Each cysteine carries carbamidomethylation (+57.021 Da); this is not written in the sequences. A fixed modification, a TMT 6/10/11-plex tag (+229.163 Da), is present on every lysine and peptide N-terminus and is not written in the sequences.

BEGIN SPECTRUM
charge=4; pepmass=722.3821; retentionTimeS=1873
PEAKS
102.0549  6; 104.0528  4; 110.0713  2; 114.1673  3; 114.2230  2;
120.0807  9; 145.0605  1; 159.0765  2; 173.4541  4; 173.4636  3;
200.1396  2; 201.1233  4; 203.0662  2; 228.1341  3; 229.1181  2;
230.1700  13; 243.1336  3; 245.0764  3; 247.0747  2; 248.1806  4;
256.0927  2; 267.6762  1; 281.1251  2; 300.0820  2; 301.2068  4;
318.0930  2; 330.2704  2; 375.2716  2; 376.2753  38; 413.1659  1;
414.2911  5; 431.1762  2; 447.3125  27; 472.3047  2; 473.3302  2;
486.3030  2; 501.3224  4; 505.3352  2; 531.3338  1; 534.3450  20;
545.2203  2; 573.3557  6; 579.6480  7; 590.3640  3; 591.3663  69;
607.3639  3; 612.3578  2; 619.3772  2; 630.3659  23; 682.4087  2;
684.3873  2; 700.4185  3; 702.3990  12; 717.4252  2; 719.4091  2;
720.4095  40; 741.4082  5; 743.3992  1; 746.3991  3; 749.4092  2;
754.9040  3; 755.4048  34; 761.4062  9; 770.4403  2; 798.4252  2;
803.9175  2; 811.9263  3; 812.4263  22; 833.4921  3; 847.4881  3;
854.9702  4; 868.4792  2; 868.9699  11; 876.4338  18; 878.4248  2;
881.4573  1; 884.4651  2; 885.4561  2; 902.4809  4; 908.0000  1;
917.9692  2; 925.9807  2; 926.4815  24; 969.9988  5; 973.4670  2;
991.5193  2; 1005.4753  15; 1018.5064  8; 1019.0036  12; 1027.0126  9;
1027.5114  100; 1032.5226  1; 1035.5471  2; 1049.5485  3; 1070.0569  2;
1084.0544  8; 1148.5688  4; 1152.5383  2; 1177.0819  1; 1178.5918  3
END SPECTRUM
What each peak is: y1 +K at 376.2753 | y2 +A at 447.3125 | y3 +S at 534.3450 | y3(2+) at 267.6762 | y4 +G at 591.3663 | y5 +E at 720.4095 | y6 +I at 833.4921 | y8 +SD at 1035.5471 | b1 +A at 301.2068 | b2 +L at 414.2911 | b3 +S at 501.3224 | b4 +E at 630.3659 | b5 +M at 761.4062 | b6 +D at 876.4338 | b7 +E at 1005.4753 | b8 +F at 1152.5383 | b9(2+) +K at 755.4048 | b10(2+) +N at 812.4263 | b11(2+) +L at 868.9699 | b12(2+) +D at 926.4815 | b13(2+) +S at 969.9988 | b14(2+) +D at 1027.5114 | b15(2+) +I at 1084.0544 | b16(2+) +E at 1148.5688 | b17(2+) +G at 1177.0819 | y4-H2O at 573.3557 | y5-H2O at 702.3990 | b4-H2O at 612.3578 | b5-H2O at 743.3992 | b9-H2O(2+) at 746.3991 | b10-NH3(2+) at 803.9175 | b12-NH3(2+) at 917.9692 | b14-NH3(2+) at 1019.0036 | a3 at 473.3302 | GS internal at 145.0605 | SA internal at 159.0765 | NL-CO internal at 200.1396 | LS internal at 201.1233 | DS internal at 203.0662 | NL internal at 228.1341 | LD internal at 229.1181 | IE internal at 243.1336 | DE internal at 245.0764 | MD internal at 247.0747 | DSD-H2O internal at 300.0820 | DSD internal at 318.0930 | LDSD internal at 431.1762 | KN internal at 472.3047 | FK internal at 505.3352 | FKN internal at 619.3772 | KNLD internal at 700.4185 | E immonium at 102.0549 | M immonium at 104.0528 | F immonium at 120.0807 | intact tag at 230.1700
Match: ALSEMDEFKNLDSDIEGSAK
Conf.: 0.99
Lower-ranked matches: none close
Formula: C116[13C]12H207N26[15N]3O43S
Intensity explained: 83%
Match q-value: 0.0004
From protein: Dynein axonemal heavy chain 17 (DNAH17, Q9UFH2)
Location: 3779-3798
Neutral mass: 2885.499 Da
Residues the ladder does not order: none

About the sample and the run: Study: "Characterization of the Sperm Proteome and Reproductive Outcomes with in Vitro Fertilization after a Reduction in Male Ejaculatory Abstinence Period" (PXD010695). The origin of the sample is Homo sapiens. Conditions of this sample: material: sperm from semen; clinical group: normal. The proteins had been digested by trypsin. These are HCD spectra acquired on Orbitrap Fusion.